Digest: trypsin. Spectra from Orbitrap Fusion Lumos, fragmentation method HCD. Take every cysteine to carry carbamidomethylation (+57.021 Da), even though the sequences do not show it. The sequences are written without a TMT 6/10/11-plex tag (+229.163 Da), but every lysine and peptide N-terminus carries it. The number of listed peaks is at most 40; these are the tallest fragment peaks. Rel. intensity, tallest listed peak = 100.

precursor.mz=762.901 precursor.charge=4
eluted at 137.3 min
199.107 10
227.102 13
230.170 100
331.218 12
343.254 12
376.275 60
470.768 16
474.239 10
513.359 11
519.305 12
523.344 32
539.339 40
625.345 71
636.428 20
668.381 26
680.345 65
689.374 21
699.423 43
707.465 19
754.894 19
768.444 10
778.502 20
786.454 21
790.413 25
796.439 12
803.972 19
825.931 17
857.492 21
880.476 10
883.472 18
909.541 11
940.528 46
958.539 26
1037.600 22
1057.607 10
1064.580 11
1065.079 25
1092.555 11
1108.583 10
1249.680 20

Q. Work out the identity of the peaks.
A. {"intact tag": 230.170, "y1": 376.275, "b8-H2O": 940.528, "b5": 699.423, "y2": 539.339, "b8": 958.539, "y3": 668.381, "b6": 786.454, "b7": 857.492, "y5": 883.472, "b1": 343.254, "y4": 796.439, "b3": 513.359, "y8": 1108.583, "b9": 1057.607, "b6-H2O": 768.444}

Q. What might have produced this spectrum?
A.
- LLGADSATVLSAQEPEEGPASQEYK, 99%
Apparently also in the isolation window: TSFDKPDQMAALFK, charge 3, m/z 762.76; its peaks: y2 523.344, y3 636.428, b4 680.345, y4 707.465, y5 778.502, y6 909.541, b5 1037.600, b7 1249.680